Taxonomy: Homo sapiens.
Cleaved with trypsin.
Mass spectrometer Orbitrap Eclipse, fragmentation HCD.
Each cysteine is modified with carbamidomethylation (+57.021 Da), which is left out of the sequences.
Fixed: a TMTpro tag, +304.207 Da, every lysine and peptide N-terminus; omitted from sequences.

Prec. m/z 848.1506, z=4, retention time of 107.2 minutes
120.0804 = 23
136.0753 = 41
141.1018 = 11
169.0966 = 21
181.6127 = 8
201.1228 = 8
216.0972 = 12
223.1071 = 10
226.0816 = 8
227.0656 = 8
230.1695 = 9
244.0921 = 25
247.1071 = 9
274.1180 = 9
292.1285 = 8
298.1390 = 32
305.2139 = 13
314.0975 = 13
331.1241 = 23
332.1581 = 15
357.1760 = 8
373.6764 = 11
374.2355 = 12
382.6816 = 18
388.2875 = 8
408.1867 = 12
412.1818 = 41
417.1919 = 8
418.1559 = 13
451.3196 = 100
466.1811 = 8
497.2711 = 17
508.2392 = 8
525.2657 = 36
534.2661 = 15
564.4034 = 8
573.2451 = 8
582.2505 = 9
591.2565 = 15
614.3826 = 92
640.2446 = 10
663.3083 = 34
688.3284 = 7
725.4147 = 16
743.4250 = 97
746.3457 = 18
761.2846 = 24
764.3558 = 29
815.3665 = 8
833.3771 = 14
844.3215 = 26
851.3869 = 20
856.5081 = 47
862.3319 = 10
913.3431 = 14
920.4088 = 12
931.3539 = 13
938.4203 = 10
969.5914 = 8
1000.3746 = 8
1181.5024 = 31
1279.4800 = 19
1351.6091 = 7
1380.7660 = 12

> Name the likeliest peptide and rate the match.
- S[Phospho]CETSSQDLGFSYYPAENLIEYK (99%)

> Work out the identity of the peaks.
| m/z | ion |
|---|---|
| 120.0804 | immonium F |
| 136.0753 | immonium Y |
| 141.1018 | internal PA-CO |
| 169.0966 | internal PA |
| 216.0972 | internal SQ |
| 244.0921 | internal QD |
| 274.1180 | internal GFS-H2O |
| 292.1285 | internal GFS |
| 298.1390 | internal PAE |
| 305.2139 | cleaved tag |
| 331.1241 | internal SQD |
| 332.1581 | internal YPA |
| 357.1760 | internal QDL |
| 412.1818 | internal PAEN |
| 418.1559 | internal SSQD |
| 451.3196 | y1 |
| 525.2657 | internal PAENL |
| 534.2661 | b2-H3PO4 |
| 614.3826 | y2 |
| 663.3083 | b3-H3PO4 |
| 725.4147 | y3-H2O |
| 743.4250 | y3 |
| 761.2846 | b3 |
| 764.3558 | b4-H3PO4 |
| 844.3215 | b4-H2O |
| 851.3869 | b5-H3PO4 |
| 856.5081 | y4 |
| 862.3319 | b4 |
| 931.3539 | b5-H2O |
| 938.4203 | b6-H3PO4 |
| 969.5914 | y5 |
| 1181.5024 | b8-H3PO4 |
| 1279.4800 | b8 |
| 1351.6091 | b10-H3PO4 |
| 1380.7660 | y9 |